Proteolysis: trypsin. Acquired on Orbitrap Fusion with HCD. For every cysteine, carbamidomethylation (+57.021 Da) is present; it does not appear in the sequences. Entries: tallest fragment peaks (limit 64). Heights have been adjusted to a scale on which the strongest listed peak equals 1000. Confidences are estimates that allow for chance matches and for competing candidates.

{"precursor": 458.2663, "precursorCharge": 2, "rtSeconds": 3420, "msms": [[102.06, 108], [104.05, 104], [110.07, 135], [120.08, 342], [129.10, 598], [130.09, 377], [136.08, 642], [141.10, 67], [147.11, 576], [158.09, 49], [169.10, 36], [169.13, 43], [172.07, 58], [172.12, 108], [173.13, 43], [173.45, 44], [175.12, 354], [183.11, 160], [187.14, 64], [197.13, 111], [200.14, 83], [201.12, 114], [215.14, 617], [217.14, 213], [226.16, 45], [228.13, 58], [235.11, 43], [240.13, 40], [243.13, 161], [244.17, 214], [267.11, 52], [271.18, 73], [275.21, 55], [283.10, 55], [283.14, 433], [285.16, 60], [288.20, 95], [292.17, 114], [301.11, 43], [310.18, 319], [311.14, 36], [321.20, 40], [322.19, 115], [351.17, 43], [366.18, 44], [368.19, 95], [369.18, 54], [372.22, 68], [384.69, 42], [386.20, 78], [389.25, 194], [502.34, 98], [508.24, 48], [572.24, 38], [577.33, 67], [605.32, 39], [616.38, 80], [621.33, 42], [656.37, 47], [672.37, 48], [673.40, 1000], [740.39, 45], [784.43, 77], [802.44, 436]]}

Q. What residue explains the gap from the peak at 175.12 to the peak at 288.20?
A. The spacing of 113.08 matches leucine or isoleucine (L/I), whose residue mass is 113.08.

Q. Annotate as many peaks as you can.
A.
imm(E)	102.06
y1-NH3	158.09
y1	175.12
a2	215.14
b2	243.13
y2-NH3	271.18
internal-EGN-H2O	283.10
internal-GNI	285.16
y2	288.20
internal-EGN	301.11
y3-NH3	372.22
internal-GNIT	386.20
y3	389.25
y4	502.34
y5	616.38
y6-NH3	656.37
y6	673.40
y7-H2O	784.43
y7	802.44

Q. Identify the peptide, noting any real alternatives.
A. LEGNITIR (very strong, 99%)

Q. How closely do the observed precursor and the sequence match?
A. With a calculated m/z of 458.2665, the error comes to -0.5 ppm.

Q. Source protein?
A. Phenylalanine--tRNA ligase beta subunit (pheT, Q8RHB5), residues 273 to 280.

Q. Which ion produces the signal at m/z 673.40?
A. Peak at m/z 673.40, assigned y6: the last 6 residues (GNITIR), charge 1+.